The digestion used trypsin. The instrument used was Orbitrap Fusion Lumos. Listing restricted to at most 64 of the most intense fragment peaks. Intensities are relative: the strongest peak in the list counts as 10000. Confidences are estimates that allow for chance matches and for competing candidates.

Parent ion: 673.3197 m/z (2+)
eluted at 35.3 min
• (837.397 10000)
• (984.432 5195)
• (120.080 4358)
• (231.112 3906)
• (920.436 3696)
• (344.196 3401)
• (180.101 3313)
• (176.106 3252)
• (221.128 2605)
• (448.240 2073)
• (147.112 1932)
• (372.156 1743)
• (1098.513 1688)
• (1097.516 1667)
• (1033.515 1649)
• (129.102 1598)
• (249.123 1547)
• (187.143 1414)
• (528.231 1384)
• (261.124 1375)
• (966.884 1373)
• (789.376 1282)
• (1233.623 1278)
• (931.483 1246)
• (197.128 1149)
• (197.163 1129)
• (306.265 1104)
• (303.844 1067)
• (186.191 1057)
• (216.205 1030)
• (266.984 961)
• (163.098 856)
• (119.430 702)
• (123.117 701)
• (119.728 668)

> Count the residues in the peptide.
It has 11 residues.

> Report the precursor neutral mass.
M = (m/z − 1.00728) × 2 = 1344.625 Da.

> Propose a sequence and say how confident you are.
FTLM[Oxidation]YPETAEK
Match probability: 99%

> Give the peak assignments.
120.080: imm(F)
129.102: y1-H2O+
147.112: y1+
221.128: a2+
231.112: b2-H2O+
249.123: b2+
261.124: LM[Oxidation] internal
344.196: b3-H2O+
448.240: y4+
528.231: PETAE internal
837.397: y7+
920.436: y8-CH4SO+
984.432: y8+
1033.515: y9-CH4SO+
1097.516: y9+
1098.513: y9+ M+1